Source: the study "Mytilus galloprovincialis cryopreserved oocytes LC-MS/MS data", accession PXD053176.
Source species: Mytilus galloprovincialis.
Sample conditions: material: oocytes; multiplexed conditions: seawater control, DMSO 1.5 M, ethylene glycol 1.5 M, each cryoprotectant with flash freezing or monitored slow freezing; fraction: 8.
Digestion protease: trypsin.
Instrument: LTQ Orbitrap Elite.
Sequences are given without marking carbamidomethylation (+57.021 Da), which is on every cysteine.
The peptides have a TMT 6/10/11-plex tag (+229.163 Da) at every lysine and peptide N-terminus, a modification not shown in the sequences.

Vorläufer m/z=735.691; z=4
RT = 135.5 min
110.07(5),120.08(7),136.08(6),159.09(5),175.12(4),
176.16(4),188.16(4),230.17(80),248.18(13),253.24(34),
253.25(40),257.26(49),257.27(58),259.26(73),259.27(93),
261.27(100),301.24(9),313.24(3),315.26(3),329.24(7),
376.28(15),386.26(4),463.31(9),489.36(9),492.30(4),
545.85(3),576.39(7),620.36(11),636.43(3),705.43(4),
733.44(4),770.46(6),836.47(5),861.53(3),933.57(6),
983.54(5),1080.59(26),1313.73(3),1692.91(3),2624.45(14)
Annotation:
tag ion 230.17
y7 1080.59
y1 376.28
b3 620.36
a1 301.24
y2 463.31
imm F 120.08
b1 329.24
y3 576.39
imm Y 136.08
y6 983.54
y5 836.47
y4 705.43
b4 733.44
b2 492.30
b5++ 545.85
Peptide matches: {"VYQIKPESVKPFMELSK": 0.99}
Modified residues: only the fixed ones
Chemical formula: C126[13C]16H231N25[15N]4O34S
Source protein: NIPSNAP domain-containing protein (MGAL_10B058319, A0A8B6ETJ7)
Location: 39-55
Precursor neutral mass: 2938.735 Da
Order not shown by the fragments: P6-K10